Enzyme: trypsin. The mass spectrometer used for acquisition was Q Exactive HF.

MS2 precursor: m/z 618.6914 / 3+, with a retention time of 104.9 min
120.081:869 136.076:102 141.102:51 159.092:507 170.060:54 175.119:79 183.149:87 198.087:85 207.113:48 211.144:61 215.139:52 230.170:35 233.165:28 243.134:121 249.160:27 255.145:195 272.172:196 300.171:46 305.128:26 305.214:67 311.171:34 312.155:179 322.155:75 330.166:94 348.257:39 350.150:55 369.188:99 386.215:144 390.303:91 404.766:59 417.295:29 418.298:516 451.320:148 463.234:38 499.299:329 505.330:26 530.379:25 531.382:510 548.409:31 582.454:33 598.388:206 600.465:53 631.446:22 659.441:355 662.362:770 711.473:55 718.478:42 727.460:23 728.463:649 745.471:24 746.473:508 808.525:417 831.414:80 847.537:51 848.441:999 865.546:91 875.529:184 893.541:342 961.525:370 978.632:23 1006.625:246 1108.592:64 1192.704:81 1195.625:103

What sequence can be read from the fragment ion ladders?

The precursor at m/z 618.6914, charge 3+, has a neutral mass of 1853.052 Da.

y series (read from the C-terminus; start 19.018, water plus a proton):
y1 175.119: +156.101 = R
y2 272.172: +97.053 = P
y3 386.215: +114.043 = N
y4 499.299: +113.084 = L/I
y5 662.362: +163.063 = Y
y6 848.441: +186.079 = W
y7 961.525: +113.084 = L/I
y8 1108.592: +147.067 = F
y9 1195.625: +87.033 = S
The last y ion falls 658.43 short of MH+, which corresponds to a gap, left open

Reading the b ions from the N-terminus, with a proton (1.007) as the start:
b1 418.298: +417.291 = L/I with the terminal +304.21
b2 531.382: +113.084 = L/I
b3 659.441: +128.059 = Q
b4 746.473: +87.032 = S
b5 893.541: +147.068 = F
b6 1006.625: +113.084 = L/I
b7 1192.704: +186.079 = W

The peptide in the match is [TMTpro]-IIQSFLWYLNPR, at 1853.052 Da by calculation. The ladders do not distinguish L from I.

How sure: 99%
Fragment assignments:
m/z 120.081: imm. F
m/z 136.076: imm. Y
m/z 159.092: imm. W
m/z 175.119: y(1)
m/z 255.145: y(2)-NH3
m/z 272.172: y(2)
m/z 300.171: internal LW
m/z 305.214: tag ion
m/z 322.155: internal WY-CO
m/z 350.150: internal WY
m/z 369.188: y(3)-NH3
m/z 386.215: y(3)
m/z 390.303: a(1)
m/z 418.298: b(1)
m/z 463.234: internal LWY
m/z 499.299: y(4)
m/z 531.382: b(2)
m/z 631.446: a(3)
m/z 659.441: b(3)
m/z 662.362: y(5)
m/z 718.478: a(4)
m/z 728.463: b(4)-H2O
m/z 746.473: b(4)
m/z 831.414: y(6)-NH3
m/z 848.441: y(6)
m/z 865.546: a(5)
m/z 875.529: b(5)-H2O
m/z 893.541: b(5)
m/z 961.525: y(7)
m/z 978.632: a(6)
m/z 1006.625: b(6)
m/z 1108.592: y(8)
m/z 1192.704: b(7)
m/z 1195.625: y(9)